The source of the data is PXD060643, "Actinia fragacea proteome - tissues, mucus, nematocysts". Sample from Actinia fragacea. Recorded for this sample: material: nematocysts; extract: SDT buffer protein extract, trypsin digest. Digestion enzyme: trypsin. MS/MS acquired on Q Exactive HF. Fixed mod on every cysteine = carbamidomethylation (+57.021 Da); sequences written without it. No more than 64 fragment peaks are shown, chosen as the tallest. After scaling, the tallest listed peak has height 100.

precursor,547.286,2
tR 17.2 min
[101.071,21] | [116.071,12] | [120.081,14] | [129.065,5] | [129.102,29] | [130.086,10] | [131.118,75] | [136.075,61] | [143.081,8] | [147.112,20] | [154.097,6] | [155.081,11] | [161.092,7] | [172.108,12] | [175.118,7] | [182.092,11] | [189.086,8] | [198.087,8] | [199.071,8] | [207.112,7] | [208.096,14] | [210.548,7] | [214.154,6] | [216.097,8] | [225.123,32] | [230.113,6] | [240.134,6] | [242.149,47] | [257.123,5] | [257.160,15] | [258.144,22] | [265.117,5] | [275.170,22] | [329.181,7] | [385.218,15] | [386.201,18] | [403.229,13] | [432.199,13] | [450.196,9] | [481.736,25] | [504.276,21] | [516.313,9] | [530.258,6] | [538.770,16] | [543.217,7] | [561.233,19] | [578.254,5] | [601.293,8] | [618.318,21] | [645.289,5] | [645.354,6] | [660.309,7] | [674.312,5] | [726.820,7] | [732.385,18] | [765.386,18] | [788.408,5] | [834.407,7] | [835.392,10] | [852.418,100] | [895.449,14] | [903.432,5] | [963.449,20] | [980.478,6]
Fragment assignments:
* 147.112 = y1 +K
* 275.170 = y2 +Q
* 403.229 = y3 +Q
* 504.276 = y4 +T
* 618.318 = y5 +N
* 765.386 = y6 +F
* 852.418 = y7 +S
* 980.478 = y8 +Q
* 242.149 = b2 +LQ
* 329.181 = b3 +S
* 129.102 = y1-H2O
* 130.086 = y1-NH3
* 257.160 = y2-H2O
* 258.144 = y2-NH3
* 385.218 = y3-H2O
* 386.201 = y3-NH3
* 601.293 = y5-NH3
* 834.407 = y7-H2O
* 835.392 = y7-NH3
* 963.449 = y8-NH3
* 481.736 = y8-H2O^2
* 225.123 = b2-NH3
* 674.312 = b6-NH3
* 214.154 = a2
* 538.770 = precursor-NH3^2
* 198.087 = QS-H2O internal
* 216.097 = QS internal
* 230.113 = TQ internal
* 257.123 = QQ internal
* 450.196 = SFNT internal
* 101.071 = immonium Q
* 120.081 = immonium F
First choice: LQSFNTQQK 0.99
PTMs: none
Formula: C47H76N14O16
Bond coverage: 8 of 8
Further peaks fit a co-eluting peptide: STYEEQDKVEPCR [z=3] - y1 175.118, b2 189.086, y3 432.199, y5 660.309, y6 788.408, y7 903.432